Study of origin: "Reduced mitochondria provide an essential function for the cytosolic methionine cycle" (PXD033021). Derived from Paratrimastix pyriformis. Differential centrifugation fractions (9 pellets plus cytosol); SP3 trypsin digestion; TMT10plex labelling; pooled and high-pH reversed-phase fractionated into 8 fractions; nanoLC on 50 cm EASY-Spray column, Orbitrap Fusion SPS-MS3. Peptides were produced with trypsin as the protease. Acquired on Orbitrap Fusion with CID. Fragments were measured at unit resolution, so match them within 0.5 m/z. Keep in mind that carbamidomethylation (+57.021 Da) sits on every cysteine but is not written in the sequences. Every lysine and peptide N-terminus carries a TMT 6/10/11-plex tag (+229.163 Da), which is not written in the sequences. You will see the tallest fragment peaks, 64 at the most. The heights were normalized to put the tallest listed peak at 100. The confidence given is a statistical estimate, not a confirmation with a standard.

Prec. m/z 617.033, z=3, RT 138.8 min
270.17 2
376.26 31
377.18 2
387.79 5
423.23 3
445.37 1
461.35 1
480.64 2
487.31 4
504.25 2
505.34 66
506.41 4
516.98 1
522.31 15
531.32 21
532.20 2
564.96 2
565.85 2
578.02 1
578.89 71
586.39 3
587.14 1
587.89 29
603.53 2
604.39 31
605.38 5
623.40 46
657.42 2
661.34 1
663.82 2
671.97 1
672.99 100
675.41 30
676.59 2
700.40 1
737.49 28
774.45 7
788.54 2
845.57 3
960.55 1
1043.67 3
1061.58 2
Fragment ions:
* 376.26 = y1
* 505.34 = y2
* 774.45 = b5
* 387.79 = b5²⁺
* 845.57 = b6
* 423.23 = b6²⁺
* 960.55 = b7
* 1061.58 = b8
* 531.32 = b8²⁺
* 672.99 = b11²⁺
* 737.49 = b12²⁺
* 487.31 = y2-H2O
* 1043.67 = b8-H2O
* 522.31 = b8-H2O²⁺
* 578.89 = b9-H2O²⁺ or y9-H2O²⁺
* 587.89 = y9²⁺ or b9²⁺
* 604.39 = y3 or b3
* 623.40 = y10²⁺ or b10²⁺
* 675.41 = y4 or b4
* 377.18 = y1 13C
* 506.41 = y2 13C
Peptide candidates: {"NFLAVADTLAVEK": "confident"}
Elemental formula: C79[13C]8H143N17[15N]2O24 | Theoretical neutral mass: 1848.0762 Da | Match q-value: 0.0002 | From protein: Acid phosphatase (PAPYR_5979, A0ABQ8UIP0) | Location: 189-201 | Species: Paratrimastix pyriformis | Precursor neutral mass: 1848.077 Da | Order taken from the database: N1-V5, L9-V11